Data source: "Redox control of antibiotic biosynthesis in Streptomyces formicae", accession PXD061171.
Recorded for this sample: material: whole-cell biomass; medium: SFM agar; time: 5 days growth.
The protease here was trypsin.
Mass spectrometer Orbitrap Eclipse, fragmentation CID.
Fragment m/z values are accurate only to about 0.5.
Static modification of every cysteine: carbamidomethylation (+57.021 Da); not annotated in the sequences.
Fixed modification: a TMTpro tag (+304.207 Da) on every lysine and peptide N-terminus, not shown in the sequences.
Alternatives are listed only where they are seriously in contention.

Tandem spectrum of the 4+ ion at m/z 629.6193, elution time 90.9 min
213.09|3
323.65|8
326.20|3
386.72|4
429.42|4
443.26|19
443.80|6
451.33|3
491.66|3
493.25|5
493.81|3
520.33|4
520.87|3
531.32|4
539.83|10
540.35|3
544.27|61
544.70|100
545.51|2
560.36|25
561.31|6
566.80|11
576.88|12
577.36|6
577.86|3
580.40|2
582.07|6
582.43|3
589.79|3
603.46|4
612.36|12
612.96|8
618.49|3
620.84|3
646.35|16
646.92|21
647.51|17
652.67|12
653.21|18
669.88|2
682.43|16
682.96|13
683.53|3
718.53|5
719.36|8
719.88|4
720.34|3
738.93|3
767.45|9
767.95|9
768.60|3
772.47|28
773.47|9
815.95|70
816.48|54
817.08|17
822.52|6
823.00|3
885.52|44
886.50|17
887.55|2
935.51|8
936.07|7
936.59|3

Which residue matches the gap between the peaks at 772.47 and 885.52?
A gap of 113.05 fits leucine or isoleucine (L/I), residue mass 113.08.

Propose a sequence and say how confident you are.
AALPDLPGLADVKPWTSR
Match probability: 0.99

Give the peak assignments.
323.65: y5^2
531.32: y4-18
539.83: y6^2
544.70: y12^3
560.36: b3
561.31: b3 13C
576.88: b9^2
612.36: b10^2
646.35: y5
646.92: y8^2 or y15-18^3
682.43: y9^2
719.36: b12^2
738.93: y10^2
767.45: y11^2
772.47: b5
773.47: b5 13C
815.95: y12^2
885.52: b6
886.50: b6 13C
935.51: b13^2

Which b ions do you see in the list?
b3, b5, b6, b9, b10, b12 and b13.

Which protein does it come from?
PF00070 family, FAD-dependent NAD(P)-disulfide oxidoreductase (KY5_7475, A0A291QM00), residues 150 to 167.

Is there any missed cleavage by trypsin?
Zero missed sites.

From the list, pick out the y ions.
y5, y6, y9, y10, y11 and y12.